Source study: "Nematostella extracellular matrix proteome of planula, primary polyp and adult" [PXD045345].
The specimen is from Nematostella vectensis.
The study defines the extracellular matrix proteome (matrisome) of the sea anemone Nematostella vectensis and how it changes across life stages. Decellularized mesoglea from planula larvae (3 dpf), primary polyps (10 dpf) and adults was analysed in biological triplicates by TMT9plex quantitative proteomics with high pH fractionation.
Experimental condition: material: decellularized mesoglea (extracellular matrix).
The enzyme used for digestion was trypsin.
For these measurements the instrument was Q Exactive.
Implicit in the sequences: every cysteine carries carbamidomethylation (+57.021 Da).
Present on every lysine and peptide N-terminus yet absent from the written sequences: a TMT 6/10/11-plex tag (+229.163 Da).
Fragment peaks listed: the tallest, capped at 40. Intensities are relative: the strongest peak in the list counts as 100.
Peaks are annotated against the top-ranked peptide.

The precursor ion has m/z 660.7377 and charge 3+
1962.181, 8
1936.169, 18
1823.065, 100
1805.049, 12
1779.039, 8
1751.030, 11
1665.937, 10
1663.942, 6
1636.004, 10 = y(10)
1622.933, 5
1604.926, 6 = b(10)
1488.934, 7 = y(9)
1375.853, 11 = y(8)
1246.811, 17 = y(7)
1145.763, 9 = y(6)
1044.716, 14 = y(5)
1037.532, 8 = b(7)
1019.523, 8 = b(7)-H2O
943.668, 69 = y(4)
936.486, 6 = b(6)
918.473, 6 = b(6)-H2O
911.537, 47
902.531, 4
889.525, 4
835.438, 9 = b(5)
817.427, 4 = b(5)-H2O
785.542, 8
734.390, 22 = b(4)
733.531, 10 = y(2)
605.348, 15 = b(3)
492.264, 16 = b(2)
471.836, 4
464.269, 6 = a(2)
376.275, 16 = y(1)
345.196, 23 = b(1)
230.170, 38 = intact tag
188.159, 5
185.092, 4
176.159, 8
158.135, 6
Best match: DFLETTTPLKK 0.99
Mods: only the fixed ones; Molecular formula: C83[13C]12H157N16[15N]3O25; Calculated mass: 1979.1912 Da; Error: +0.1 ppm; Intensity explained: 55%; Cleavages seen: 9 of 10; Protein match: VWFA domain-containing protein (NEMVEDRAFT_v1g207953, A7S7E3); Measured neutral mass: 1979.191 Da